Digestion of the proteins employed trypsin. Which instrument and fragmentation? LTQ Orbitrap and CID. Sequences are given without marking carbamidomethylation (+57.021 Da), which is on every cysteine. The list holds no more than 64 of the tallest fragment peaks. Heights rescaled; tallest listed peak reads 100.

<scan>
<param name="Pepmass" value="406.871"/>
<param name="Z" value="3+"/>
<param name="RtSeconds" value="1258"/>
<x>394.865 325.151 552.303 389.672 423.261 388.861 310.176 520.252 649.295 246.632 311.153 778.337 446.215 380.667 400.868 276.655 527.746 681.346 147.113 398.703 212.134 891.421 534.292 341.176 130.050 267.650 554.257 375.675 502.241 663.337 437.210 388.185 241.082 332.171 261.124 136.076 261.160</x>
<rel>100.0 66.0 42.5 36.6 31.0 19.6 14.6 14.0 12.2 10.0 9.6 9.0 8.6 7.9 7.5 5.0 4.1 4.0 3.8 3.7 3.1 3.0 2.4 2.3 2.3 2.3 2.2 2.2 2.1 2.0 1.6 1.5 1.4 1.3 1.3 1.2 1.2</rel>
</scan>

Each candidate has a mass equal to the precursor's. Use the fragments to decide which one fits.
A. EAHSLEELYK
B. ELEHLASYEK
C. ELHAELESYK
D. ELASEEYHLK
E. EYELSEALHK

Candidate A.

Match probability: 0.99
Annotated peaks: 147.113 (y1) | 310.176 (y2) | 423.261 (y3) | 212.134 (y3(2+)) | 552.303 (y4) | 276.655 (y4(2+)) | 681.346 (y5) | 341.176 (y5(2+)) | 534.292 (y4-18) | 267.650 (y4-18(2+)) | 663.337 (y5-18) | 332.171 (y5-18(2+)) | 520.252 (b5-18) | 649.295 (b6-18) | 325.151 (b6-18(2+)) | 778.337 (b7-18) | 389.672 (b7-18(2+)) | 891.421 (b8-18) | 446.215 (b8-18(2+)) | 527.746 (b9-18(2+)) | 400.868 (parent-18(3+)) | 136.076 (immonium Y)